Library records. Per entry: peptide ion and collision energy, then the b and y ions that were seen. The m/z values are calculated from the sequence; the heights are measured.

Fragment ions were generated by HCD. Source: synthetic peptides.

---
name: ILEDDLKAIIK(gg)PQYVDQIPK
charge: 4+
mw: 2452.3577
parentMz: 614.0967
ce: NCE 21
mz_array: [1087.578, 1049.581, 1049.065, 1011.572, 898.488, 862.467, 813.964, 780.765, 778.446, 743.070, 737.407, 721.904, 700.056, 699.712, 699.404, 665.362, 623.372, 600.335, 586.272, 585.677, 544.293, 531.307, 485.308, 456.270, 449.748, 356.218, 244.166, 227.175]
intensity_array: [12, 3, 2, 4, 5, 6, 5, 58, 1, 100, 6, 6, 7, 2, 7, 5, 15, 6, 8, 2, 13, 3, 1, 2, 1, 2, 6, 22]
ann: ["y(9)", "y(17)^2", "b(17)^2", "b(9)", "b(8)", "y(7)", "y(13)^2", "y(19)^3", "y(12)^2", "y(18)^3", "b(18)^3", "y(11)^2", "y(17)^3", "b(17)^3", "y(6)", "y(10)^2", "y(15)^3", "y(5)", "b(5)", "y(14)^3", "y(9)^2", "b(13)^3", "y(4)", "b(11)^3", "b(8)^2", "b(3)", "y(2)", "b(2)"]

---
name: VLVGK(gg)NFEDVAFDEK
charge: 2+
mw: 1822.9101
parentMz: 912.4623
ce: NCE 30
mz_array: [1611.765, 1512.697, 1455.675, 1286.674, 1215.637, 1213.537, 1116.568, 1099.494, 1001.541, 952.426, 872.499, 862.928, 823.383, 806.386, 756.852, 728.341, 725.430, 708.356, 611.388, 609.288, 538.251, 391.182, 369.250, 312.228, 276.155, 213.160, 147.113]
intensity_array: [13, 38, 7, 4, 6, 76, 6, 47, 3, 37, 7, 11, 35, 74, 49, 20, 6, 28, 17, 61, 38, 38, 3, 8, 38, 100, 14]
ann: ["y(13)", "y(12)", "y(11)", "b(11)", "b(10)", "y(10)", "b(9)", "y(9)", "b(8)", "y(8)", "b(7)", "y(14)^2", "y(7)", "y(13)^2", "y(12)^2", "y(11)^2", "b(6)", "y(6)", "b(5)", "y(5)", "y(4)", "y(3)", "b(4)", "b(3)", "y(2)", "b(2)", "y(1)"]

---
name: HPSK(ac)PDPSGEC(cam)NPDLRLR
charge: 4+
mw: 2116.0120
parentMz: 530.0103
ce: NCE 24
mz_array: [813.389, 764.862, 707.349, 704.336, 658.822, 615.306, 586.796, 542.595, 522.274, 492.257, 471.902, 444.714, 401.198, 352.672, 279.198, 246.632, 235.119]
intensity_array: [3, 3, 100, 20, 21, 37, 4, 4, 7, 37, 47, 2, 3, 11, 9, 2, 10]
ann: ["y(14)^2", "y(13)^2", "y(12)^2", "b(6)", "y(11)^2", "y(10)^2", "y(9)^2", "y(14)^3", "y(8)^2", "b(4)", "y(12)^3", "b(8)^2", "b(7)^2", "b(6)^2", "y(4)^2", "b(4)^2", "b(2)"]

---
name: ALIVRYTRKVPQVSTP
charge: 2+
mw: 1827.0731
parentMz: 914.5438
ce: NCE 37
mz_array: [1275.706, 1200.758, 1112.642, 973.594, 857.012, 817.493, 806.488, 762.972, 713.438, 649.409, 628.330, 600.882, 553.382, 551.348, 298.213, 217.118, 185.128, 116.071]
intensity_array: [40, 20, 40, 80, 80, 20, 40, 40, 100, 20, 40, 60, 40, 100, 100, 40, 100, 80]
ann: ["y(11)", "b(10)", "y(10)", "b(8)", "b(15)^2", "b(7)", "b(14)^2", "b(13)^2", "b(12)^2", "b(11)^2", "y(6)", "b(10)^2", "b(5)", "b(9)^2", "b(3)", "y(2)", "b(2)", "y(1)"]

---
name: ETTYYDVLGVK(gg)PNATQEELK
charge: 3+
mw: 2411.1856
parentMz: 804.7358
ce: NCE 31
mz_array: [1540.833, 1427.749, 1370.727, 1271.659, 1091.555, 1042.473, 1041.031, 1029.521, 1012.484, 959.499, 932.468, 877.968, 872.367, 820.454, 818.425, 770.920, 747.388, 714.378, 685.867, 646.341, 636.333, 518.282, 515.264, 495.209, 389.239, 332.145, 260.197, 231.098, 147.113]
intensity_array: [3, 11, 2, 17, 3, 1, 3, 100, 6, 8, 6, 5, 1, 3, 6, 11, 8, 11, 3, 4, 29, 4, 17, 1, 1, 4, 5, 6, 3]
ann: ["y(13)", "y(12)", "y(11)", "y(10)", "y(18)^2", "b(9)", "y(17)^2", "y(9)", "b(17)^2", "y(16)^2", "y(8)", "y(15)^2", "b(7)", "y(14)^2", "y(7)", "y(13)^2", "y(6)", "y(12)^2", "y(11)^2", "y(5)", "y(10)^2", "y(4)", "y(9)^2", "b(4)", "y(3)", "b(3)", "y(2)", "b(2)", "y(1)"]

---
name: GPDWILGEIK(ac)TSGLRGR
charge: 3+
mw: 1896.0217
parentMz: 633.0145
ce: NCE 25
mz_array: [871.981, 814.468, 721.428, 682.356, 664.886, 608.344, 579.833, 569.272, 515.312, 458.770, 456.188, 270.108, 155.081]
intensity_array: [23, 25, 63, 8, 100, 69, 5, 13, 5, 1, 11, 10, 3]
ann: ["y(15)^2", "y(14)^2", "y(13)^2", "b(6)", "y(12)^2", "y(11)^2", "y(10)^2", "b(5)", "y(9)^2", "y(8)^2", "b(4)", "b(3)", "b(2)"]

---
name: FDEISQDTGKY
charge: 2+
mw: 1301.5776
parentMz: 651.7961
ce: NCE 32
mz_array: [1155.516, 1040.490, 911.447, 798.363, 711.331, 583.272, 561.259, 505.229, 468.245, 399.685, 392.145, 367.198, 310.176, 263.103, 182.081]
intensity_array: [18, 29, 30, 100, 12, 20, 1, 6, 25, 2, 84, 13, 18, 99, 10]
ann: ["y(10)", "y(9)", "y(8)", "y(7)", "y(6)", "y(5)", "b(10)^2", "b(4)", "y(4)", "y(7)^2", "b(3)", "y(3)", "y(2)", "b(2)", "y(1)"]